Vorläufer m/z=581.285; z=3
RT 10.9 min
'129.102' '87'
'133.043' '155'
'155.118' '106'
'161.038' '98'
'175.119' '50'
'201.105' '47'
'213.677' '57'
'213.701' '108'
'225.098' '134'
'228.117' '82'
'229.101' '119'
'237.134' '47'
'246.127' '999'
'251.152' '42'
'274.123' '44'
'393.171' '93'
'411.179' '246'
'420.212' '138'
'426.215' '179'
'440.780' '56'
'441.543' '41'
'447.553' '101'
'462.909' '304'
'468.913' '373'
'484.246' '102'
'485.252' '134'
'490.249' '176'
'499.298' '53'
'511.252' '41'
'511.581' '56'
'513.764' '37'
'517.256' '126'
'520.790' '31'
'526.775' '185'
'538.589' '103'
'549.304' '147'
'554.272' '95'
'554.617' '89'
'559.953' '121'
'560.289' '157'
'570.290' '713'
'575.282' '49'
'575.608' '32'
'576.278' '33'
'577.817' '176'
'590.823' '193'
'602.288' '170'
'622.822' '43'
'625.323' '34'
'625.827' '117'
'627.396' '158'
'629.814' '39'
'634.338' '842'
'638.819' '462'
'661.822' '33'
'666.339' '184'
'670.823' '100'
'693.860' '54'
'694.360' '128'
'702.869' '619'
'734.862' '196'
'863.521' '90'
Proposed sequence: C[Carbamidomethyl]LHSM[Oxidation]GC[Carbamidomethyl]PRPVQRK
Certainty: secure, 99%
Also possible: none found
Modified residues: carbamidomethylation on C1, oxidation on M5 and carbamidomethylation on C7
Calculated mass: 1740.8334 Da
Share of listed intensity explained: 48%
Residues whose order the peaks leave open: C1-L2, P8-R9, P10-K14
Assigned peaks:
129.102,y(1)-18
133.043,a(1)
246.127,a(2)
274.123,b(2)
393.171,b(3)-18
411.179,b(3)
440.780,y(7)(2+)
490.249,y(12)(3+)
520.790,y(8)(2+)
549.304,y(9)(2+)
559.953,prec-64(3+)
560.289,prec-64(3+) M+1
575.282,prec-18(3+)
575.608,prec-17(3+)
590.823,y(10)-64(2+)
622.822,y(10)(2+)
627.396,y(5)
634.338,y(11)-64(2+)
666.339,y(11)(2+)
702.869,y(12)-64(2+)
734.862,y(12)(2+)
863.521,y(7)-17

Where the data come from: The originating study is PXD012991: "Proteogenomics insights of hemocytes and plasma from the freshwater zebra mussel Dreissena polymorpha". The specimen is from Dreissena polymorpha. Digest: trypsin. The instrument in this experiment was Q Exactive.